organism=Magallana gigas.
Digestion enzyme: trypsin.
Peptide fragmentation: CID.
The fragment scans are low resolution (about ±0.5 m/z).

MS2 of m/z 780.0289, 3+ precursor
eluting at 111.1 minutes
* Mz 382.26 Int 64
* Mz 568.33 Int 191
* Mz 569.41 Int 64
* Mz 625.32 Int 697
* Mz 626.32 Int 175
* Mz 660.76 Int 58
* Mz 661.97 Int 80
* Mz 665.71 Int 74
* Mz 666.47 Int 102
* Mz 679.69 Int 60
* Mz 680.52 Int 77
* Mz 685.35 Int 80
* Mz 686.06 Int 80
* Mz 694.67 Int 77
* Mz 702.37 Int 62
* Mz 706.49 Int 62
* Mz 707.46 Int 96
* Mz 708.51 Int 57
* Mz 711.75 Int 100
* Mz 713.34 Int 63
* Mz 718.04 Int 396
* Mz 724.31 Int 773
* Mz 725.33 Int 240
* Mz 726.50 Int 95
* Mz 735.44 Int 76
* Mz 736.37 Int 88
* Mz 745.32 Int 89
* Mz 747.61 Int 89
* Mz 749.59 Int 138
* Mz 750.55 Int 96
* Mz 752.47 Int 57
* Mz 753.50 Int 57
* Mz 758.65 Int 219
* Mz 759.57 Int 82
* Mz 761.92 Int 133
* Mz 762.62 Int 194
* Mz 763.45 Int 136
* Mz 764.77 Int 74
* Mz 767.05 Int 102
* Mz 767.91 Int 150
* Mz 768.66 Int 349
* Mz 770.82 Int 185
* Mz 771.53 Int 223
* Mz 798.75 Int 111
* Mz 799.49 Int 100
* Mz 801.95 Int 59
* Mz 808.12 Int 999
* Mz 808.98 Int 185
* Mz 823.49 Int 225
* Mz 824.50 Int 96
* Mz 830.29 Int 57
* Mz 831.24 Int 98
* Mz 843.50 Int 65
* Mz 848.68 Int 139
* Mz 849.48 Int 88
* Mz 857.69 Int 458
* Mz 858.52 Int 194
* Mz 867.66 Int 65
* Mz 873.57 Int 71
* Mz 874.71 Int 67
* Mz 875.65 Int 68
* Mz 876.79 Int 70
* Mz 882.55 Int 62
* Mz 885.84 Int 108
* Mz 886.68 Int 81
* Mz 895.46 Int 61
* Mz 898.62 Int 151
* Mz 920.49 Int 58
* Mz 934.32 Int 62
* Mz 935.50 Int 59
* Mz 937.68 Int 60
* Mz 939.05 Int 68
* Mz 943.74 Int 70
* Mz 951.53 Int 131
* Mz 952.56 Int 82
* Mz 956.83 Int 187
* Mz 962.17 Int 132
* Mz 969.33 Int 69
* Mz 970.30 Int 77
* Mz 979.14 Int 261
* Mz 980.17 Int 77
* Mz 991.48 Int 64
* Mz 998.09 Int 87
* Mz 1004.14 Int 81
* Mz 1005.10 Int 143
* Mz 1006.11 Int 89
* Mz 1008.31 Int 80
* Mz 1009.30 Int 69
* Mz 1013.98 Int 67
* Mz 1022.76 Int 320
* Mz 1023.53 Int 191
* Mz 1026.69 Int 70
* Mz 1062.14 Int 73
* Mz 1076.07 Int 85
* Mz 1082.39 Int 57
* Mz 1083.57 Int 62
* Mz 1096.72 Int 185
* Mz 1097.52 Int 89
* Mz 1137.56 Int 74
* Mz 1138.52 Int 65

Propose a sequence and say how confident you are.
FFSPSNSQLESYQVVGNC(cam)FK
Confidence in the match: high, 99%

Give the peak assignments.
568.33 y4+, 625.32 y5+ +G, 724.31 y6+ +V, 823.49 y7+ +V, 951.53 y8+ +Q, 979.14 y17++, 1022.76 y18++ +S, 382.26 b3+ +FFS, 895.46 b8+, 1137.56 b10+ +LE, 758.65 b13++ +SYQ, 808.12 b14++ +V, 857.69 b15++ +V, 991.48 b9-NH3+, 626.32 y5+ isotope, 725.33 y6+ isotope, 824.50 y7+ isotope, 952.56 y8+ isotope, 1138.52 b10+ isotope